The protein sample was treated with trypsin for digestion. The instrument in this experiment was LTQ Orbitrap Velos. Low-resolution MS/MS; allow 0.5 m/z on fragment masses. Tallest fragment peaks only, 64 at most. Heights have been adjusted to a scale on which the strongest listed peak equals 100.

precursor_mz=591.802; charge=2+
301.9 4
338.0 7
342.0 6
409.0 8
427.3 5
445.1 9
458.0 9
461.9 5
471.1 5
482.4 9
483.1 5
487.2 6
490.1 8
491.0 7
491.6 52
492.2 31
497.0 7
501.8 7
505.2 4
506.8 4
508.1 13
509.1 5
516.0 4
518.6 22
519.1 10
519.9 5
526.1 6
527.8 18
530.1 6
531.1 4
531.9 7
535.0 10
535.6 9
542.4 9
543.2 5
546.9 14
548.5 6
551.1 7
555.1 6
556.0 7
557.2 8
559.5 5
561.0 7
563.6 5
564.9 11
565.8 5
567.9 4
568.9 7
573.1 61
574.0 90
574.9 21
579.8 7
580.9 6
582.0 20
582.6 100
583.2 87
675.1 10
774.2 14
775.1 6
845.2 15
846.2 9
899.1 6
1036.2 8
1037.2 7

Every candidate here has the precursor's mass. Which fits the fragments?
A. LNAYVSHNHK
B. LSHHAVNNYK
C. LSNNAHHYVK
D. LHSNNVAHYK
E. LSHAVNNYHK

Best fit: E
Matched b and y ions by option: 6 for A, 6 for B, 7 for C, 6 for D and 12 for E.

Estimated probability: 0.99
Annotated peaks:
561.0,y4
675.1,y5
774.2,y6
845.2,y7
491.6,y8²⁺
535.0,y9²⁺
338.0,b3
409.0,b4
508.1,b5
899.1,b8
1036.2,b9
518.6,b9²⁺
490.1,b5-H2O
582.6,precursor-H2O²⁺
509.1,b5 isotope
775.1,y6 isotope
846.2,y7 isotope